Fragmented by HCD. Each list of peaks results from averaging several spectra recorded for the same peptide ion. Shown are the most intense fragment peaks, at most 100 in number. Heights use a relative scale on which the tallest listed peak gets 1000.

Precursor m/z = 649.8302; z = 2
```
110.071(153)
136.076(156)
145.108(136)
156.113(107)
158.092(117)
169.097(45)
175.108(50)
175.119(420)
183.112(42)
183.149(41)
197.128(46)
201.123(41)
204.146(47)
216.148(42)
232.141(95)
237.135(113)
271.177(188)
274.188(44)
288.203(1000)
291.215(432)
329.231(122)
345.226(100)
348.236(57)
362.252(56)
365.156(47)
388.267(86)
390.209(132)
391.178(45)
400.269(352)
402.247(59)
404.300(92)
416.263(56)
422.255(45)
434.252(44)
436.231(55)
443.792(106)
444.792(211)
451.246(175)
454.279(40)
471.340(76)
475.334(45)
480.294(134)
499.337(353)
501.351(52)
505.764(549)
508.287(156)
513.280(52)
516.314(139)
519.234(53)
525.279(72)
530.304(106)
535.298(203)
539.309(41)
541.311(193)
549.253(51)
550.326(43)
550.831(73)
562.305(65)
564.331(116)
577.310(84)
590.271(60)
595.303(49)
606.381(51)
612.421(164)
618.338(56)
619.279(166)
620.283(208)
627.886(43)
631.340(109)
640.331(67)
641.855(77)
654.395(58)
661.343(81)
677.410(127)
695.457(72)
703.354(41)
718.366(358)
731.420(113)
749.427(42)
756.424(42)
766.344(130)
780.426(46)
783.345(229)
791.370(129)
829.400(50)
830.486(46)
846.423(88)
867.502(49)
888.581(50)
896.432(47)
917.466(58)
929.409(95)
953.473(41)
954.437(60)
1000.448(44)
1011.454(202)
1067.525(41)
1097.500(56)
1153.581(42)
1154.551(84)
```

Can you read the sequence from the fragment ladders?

Converting the precursor at m/z 649.8302 (2+) to neutral mass gives 1297.646 Da.

y ladder, starting at 19.018 for water plus a proton, read from the C-terminus:
y1 175.119: +156.101 = R
y2 288.203: +113.084 = L/I
y4 516.314: +228.111 = possibly D + L/I, or E + V, or M + P (order not shown)
y5 631.340: +115.026 = D
y ion 791.370: +160.030 = possibly C + G (order not shown)
y ion 954.437: +163.067 = Y
y ion 1067.525: +113.088 = L/I
From the last y ion to the intact peptide (MH+): 231.13 = S with the terminal +144.10

Take a proton (1.007) as the start and read the b series from the N-terminus:
b1 232.141: +231.134 = S with the terminal +144.10
b2 345.226: +113.085 = L/I
b3 508.287: +163.061 = Y
b ion 783.345: +275.058 = residues not identified by this step
b ion 896.432: +113.087 = L/I
b ion 1011.454: +115.022 = D
From the last b ion to the whole peptide (MH+ - H2O): 269.19 = possibly L/I + R (order not shown)

These singly charged ions give only part of the sequence: [iTRAQ4plex]-SLY[gap 160.030]DLDLR. L = Leu or Ile.

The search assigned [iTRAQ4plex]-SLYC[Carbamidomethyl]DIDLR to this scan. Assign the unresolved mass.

Gap 160.030 -> C[Carbamidomethyl] (160.031)
Calculated mass 1297.646 Da; observed 1297.646 Da.

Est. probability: 0.99
Peak labels: 175.119 -> y1; 288.203 -> y2; 516.314 -> y4; 631.340 -> y5; 791.370 -> y6; 954.437 -> y7; 1067.525 -> y8; 232.141 -> b1; 345.226 -> b2; 508.287 -> b3; 783.345 -> b5; 896.432 -> b6; 1011.454 -> b7; 158.092 -> y1-NH3; 271.177 -> y2-NH3; 204.146 -> a1; 480.294 -> a3; 136.076 -> Imm-Y; 145.108 -> cleaved tag